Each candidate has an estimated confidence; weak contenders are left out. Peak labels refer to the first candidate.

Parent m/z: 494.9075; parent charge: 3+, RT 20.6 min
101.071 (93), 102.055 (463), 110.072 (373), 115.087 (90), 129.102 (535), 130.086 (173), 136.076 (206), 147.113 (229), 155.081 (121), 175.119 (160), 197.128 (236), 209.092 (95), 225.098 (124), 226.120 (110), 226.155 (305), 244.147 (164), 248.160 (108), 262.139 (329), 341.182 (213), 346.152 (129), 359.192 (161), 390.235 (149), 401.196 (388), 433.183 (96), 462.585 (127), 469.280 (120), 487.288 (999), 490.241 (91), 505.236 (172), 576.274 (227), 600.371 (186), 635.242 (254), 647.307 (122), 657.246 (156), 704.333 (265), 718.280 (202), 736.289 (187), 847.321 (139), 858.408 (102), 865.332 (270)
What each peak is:
m/z 487.288: y4
m/z 129.102: y1-H2O
m/z 102.055: a1
m/z 110.072: imm(H)
m/z 262.139: y2
m/z 226.155: internal PK
m/z 865.332: b8-H2O
m/z 635.242: b6-H2O
m/z 147.113: y1
m/z 341.182: internal PKD
m/z 736.289: b7-H2O
m/z 600.371: y5
m/z 130.086: y1-NH3
m/z 244.147: y4^2+
m/z 390.235: y3
m/z 346.152: b3-H2O
m/z 225.098: internal HS
m/z 469.280: y4-H2O
m/z 433.183: b4-H2O
m/z 209.092: b2-H2O
Leading candidate: EPHSSDTELPKDK
Est. probability: 90%
Modified residues: none; Calculated monoisotopic mass: 1481.6998 Da; Precursor mass error: +0.6 ppm; Bonds covered: 5 of 12; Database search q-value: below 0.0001; Observed mass: 1481.701 Da; Order not fixed by the main ion series: E1-E8

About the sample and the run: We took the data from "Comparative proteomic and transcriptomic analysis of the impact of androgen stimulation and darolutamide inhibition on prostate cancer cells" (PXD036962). Species sampled: Homo sapiens. Experimental condition: strain: VCaP; material: prostate cancer cell line. Digestion of the proteins employed trypsin. Fragmentation by HCD; spectra measured on Q Exactive Plus.